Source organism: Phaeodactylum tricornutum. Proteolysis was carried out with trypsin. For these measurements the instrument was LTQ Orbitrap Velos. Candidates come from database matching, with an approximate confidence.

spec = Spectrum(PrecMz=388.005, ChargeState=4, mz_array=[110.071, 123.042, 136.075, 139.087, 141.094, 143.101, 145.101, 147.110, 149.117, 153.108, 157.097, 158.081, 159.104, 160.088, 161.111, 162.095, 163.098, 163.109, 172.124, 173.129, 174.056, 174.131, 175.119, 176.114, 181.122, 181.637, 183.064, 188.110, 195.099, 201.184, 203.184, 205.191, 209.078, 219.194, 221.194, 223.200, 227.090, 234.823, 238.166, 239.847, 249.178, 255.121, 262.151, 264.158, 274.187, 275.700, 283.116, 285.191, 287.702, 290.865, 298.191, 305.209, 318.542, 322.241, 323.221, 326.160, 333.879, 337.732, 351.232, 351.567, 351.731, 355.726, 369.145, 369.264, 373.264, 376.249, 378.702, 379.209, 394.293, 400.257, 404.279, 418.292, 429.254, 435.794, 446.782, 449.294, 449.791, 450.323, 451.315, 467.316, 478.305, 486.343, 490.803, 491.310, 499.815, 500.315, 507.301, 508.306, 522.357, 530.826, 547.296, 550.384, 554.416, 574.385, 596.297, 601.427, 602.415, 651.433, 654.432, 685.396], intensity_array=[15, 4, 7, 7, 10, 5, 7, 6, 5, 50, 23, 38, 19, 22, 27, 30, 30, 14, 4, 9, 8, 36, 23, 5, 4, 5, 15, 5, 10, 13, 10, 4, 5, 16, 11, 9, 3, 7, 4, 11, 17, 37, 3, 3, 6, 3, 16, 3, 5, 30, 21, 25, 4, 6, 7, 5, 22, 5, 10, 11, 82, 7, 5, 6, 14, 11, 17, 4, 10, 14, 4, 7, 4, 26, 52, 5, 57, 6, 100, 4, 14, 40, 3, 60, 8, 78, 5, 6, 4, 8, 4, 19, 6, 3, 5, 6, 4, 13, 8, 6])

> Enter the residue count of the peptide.
The peptide is 8 residues long.

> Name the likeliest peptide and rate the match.
1) (+304.21)-LRQPVTVK(+304.21) (0.99)

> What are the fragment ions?
y1 at 451.32, y2 at 550.38, y3 at 651.43, b1 at 418.29, b2++ at 287.70, b3++ at 351.73, b4++ at 400.26, b5++ at 449.79, b6++ at 500.32, b6-H2O++ at 491.31, intact tag at 305.21

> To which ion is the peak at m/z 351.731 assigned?
It is b3++ at m/z 351.731: the first 3 residues (LRQ), charge 2+.